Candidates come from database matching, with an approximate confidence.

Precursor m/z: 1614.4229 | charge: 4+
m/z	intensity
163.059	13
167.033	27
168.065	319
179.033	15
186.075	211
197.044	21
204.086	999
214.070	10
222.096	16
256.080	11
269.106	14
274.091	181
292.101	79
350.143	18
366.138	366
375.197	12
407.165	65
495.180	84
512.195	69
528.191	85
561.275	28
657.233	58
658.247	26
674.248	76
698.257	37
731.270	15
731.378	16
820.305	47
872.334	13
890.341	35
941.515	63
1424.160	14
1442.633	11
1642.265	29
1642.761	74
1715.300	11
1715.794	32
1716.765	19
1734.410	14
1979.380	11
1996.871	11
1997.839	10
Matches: unidentified

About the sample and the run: The proteins had been digested by trypsin. Note that fragmentation was by HCD.